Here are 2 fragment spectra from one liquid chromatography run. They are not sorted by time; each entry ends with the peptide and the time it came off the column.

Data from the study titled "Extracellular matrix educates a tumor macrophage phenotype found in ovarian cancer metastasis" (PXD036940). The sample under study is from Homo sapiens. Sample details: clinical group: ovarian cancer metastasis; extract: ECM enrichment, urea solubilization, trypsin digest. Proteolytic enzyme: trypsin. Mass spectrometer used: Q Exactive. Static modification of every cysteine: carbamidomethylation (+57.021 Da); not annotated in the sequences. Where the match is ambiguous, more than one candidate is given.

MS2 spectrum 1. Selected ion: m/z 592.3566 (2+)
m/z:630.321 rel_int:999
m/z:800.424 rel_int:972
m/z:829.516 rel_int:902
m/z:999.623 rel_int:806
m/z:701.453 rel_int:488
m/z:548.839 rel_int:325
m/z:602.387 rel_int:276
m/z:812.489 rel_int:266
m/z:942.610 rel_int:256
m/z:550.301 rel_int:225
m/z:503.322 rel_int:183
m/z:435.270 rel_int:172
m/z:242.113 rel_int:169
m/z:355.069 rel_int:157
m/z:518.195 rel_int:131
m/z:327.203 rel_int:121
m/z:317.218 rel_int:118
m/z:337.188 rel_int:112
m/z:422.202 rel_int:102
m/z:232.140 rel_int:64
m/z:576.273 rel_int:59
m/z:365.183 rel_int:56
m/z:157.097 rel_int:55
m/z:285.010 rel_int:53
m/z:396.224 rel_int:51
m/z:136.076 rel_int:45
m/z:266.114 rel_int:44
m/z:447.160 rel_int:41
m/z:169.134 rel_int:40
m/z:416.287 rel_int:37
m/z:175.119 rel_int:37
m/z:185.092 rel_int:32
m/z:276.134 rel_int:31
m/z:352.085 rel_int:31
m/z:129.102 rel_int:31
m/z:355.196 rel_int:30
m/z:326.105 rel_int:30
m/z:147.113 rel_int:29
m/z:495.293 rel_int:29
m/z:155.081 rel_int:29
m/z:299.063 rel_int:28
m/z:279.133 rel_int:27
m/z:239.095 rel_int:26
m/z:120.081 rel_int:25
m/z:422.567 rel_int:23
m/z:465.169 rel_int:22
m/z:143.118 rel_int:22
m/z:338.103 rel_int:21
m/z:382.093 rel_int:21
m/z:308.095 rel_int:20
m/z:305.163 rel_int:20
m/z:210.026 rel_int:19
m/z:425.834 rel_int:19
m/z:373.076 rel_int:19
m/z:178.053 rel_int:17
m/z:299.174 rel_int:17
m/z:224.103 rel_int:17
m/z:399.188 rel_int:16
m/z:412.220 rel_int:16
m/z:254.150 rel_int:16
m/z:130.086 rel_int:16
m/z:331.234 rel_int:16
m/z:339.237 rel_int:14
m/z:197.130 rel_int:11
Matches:
1. SPGIQVVSVGIK	99%
Fragment annotation: y1-H2O 129.102; y1-NH3 130.086; y1 147.113; int. PG 155.081; a2 157.097; b2 185.092; b3-H2O 224.103; b3 242.113; int. GIQ 299.174; y3 317.218; a4 327.203; b4-H2O 337.188; b4 355.196; int. PGIQ 396.224; y4 416.287; int. PGIQV 495.293; y5 503.322; y11++ 548.839; y6 602.387; y7 701.453; y8-NH3 812.489; y8 829.516; y10 999.623
Eluted at 68.6 min

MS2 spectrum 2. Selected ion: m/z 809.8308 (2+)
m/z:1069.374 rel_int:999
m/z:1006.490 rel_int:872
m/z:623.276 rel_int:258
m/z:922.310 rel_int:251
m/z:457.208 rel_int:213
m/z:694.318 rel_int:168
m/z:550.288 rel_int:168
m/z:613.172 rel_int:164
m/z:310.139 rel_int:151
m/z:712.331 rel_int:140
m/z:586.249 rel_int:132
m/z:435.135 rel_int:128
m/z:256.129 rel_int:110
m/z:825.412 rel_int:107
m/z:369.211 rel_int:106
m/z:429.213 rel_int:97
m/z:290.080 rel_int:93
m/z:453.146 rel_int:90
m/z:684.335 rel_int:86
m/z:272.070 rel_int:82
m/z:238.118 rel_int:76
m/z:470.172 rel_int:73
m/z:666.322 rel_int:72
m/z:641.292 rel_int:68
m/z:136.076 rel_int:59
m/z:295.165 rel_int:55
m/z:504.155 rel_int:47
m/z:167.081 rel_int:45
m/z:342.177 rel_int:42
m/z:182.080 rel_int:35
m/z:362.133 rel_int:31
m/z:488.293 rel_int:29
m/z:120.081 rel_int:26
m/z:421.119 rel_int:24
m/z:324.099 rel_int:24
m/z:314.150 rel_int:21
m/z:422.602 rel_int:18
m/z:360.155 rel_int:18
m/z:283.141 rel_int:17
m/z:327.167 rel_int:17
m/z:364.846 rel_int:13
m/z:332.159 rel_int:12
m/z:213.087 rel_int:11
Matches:
1. ECYCPPDFPSALY	99%
Fragment annotation: imm F 120.081; imm Y 136.076; y1 182.080; int. PD 213.087; int. PSA-H2O 238.118; int. PSA 256.129; b2-H2O 272.070; b2 290.080; y2 295.165; int. PPD 310.139; int. FPS-H2O 314.150; int. CY 324.099; int. FPS 332.159; int. PDF 360.155; int. PSAL 369.211; b3-H2O 435.135; b3 453.146; int. PPDF 457.208; int. CPPD 470.172; y5 550.288; b4 613.172; int. PPDFPS 641.292; b7 922.310; y9 1006.490; b8 1069.374
Eluted at 105.6 min